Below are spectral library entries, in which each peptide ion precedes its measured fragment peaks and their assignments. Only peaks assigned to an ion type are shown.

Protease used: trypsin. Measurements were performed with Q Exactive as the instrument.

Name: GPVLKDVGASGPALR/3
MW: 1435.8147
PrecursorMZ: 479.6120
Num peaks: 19
155.081 41 b_2
158.092 10 y_1-NH3
175.119 53 y_1
226.154 8 a_3
254.149 15 b_3
257.160 12 y_5^2+
288.204 13 y_2
359.239 39 y_3
456.293 100 y_4
513.314 42 y_5
535.802 10 y_11^2+
600.346 69 y_6
671.380 13 y_7
728.405 30 y_8
766.445 9 b_8
827.469 9 y_9
837.479 7 b_9
942.500 19 y_10
1061.552 13 b_12-NH3
P(correct): 0.99

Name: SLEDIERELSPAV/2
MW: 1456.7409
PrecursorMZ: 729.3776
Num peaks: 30
141.102 38 internal-PA-CO
157.097 11 internal-SP-CO
169.097 79 internal-PA
173.129 89 a_2
185.092 18 internal-SP
189.124 14 y_2
201.123 44 b_2
245.077 4 internal-ED
256.129 19 internal-SPA
286.177 100 y_3
330.166 7 b_3
358.160 4 internal-LED
373.208 24 y_4
445.193 9 b_4
771.438 18 y_7
843.417 17 b_7
900.479 23 y_8
944.467 12 a_8
954.454 14 b_8-H2O
972.465 53 b_8
1013.563 17 y_9
1057.553 37 a_9
1085.548 49 b_9
1111.560 5 y_10-NH3
1128.590 45 y_10
1144.587 44 a_10
1154.569 54 b_10-H2O
1172.581 100 b_10
1257.632 22 y_11
1340.669 5 b_12
P(correct): 0.99

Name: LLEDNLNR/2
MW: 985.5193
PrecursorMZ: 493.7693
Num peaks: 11
86.097 100 imm L/I
88.040 8 imm D
112.087 7 imm R-NH3
158.092 9 y_1-NH3
175.119 40 y_1
199.180 32 a_2
227.175 7 b_2
516.289 10 y_4
631.318 8 y_5
742.351 4 y_6-H2O
760.360 21 y_6
P(correct): 0.98

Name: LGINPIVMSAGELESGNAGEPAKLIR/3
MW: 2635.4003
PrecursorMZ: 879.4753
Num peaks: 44
183.149 34 internal-PI-CO
200.139 6 internal-AK
211.143 30 internal-PI
228.135 37 internal-IN
243.133 8 internal-EL
284.197 15 b_3
285.156 16 internal-GIN
288.203 10 y_2
297.193 6 internal-PAK
310.212 29 internal-PIV
325.187 19 internal-INP
345.140 6 internal-SAGE
349.240 8 y_6^2+
370.245 9 a_4
398.239 24 b_4
401.287 14 y_3
424.255 13 internal-NPIV
441.252 8 internal-PIVM
477.789 6 y_9^2+
478.266 16 b_5-NH3
495.292 8 b_5
529.382 7 y_4
591.349 11 b_6-NH3
697.471 100 y_6
826.514 9 y_7
847.442 9 y_17-H2O^2+
883.536 60 y_8
954.570 28 y_9
1068.614 16 y_10
1071.567 6 y_21^2+
1125.639 41 y_11
1195.648 9 y_12-NH3
1212.670 99 y_12
1323.689 14 y_13-H2O
1341.715 67 y_13
1454.796 38 y_14
1640.859 65 y_16
1711.898 30 y_17
1798.932 82 y_18
1911.955 12 y_19-H2O
1929.972 93 y_19
2029.035 62 y_20
2239.175 87 y_22
2353.221 17 y_23
P(correct): 0.99